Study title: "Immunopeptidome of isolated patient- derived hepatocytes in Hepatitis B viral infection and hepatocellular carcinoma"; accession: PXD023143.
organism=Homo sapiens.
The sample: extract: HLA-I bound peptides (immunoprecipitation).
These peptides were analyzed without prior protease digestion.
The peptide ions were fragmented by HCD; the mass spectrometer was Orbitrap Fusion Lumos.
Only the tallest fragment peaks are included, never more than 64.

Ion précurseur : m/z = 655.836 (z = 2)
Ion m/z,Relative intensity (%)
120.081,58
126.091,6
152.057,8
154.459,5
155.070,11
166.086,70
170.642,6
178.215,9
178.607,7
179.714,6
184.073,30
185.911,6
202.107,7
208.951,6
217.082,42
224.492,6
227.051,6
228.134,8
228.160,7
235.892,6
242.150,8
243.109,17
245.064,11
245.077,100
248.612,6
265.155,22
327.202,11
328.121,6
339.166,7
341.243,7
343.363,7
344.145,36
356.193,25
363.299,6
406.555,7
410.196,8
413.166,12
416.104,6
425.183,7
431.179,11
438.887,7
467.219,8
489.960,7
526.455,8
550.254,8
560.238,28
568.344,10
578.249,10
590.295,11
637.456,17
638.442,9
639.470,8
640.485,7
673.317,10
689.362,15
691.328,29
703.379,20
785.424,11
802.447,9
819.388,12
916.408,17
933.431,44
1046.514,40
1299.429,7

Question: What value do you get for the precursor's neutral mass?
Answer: Subtract 1.00728 from the m/z and multiply the result by 2: 1309.657 Da.

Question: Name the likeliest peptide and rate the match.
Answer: DEVSFIQNLVF
Match probability: 99%

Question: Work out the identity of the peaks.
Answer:
imm F	120.081
y1	166.086
a2	217.082
NL internal	228.134
IQ internal	242.150
QN internal	243.109
b2	245.077
y2	265.155
NLV internal	327.202
b3	344.145
IQN internal	356.193
b4-H2O	413.166
b4	431.179
a5	550.254
b5-H2O	560.238
b5	578.249
b6-H2O	673.317
b6	691.328
b7	819.388
b8-NH3	916.408
b8	933.431
b9	1046.514

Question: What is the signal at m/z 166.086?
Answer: The peak at m/z 166.086 is y1: the last residue (F), charge 1+.

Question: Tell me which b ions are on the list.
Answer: b2, b3, b4, b5, b6, b7, b8 and b9.

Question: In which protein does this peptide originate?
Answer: Phosphorylase b kinase regulatory subunit beta (PHKB, Q93100), residues 197 to 207.

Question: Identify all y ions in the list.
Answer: y1 and y2.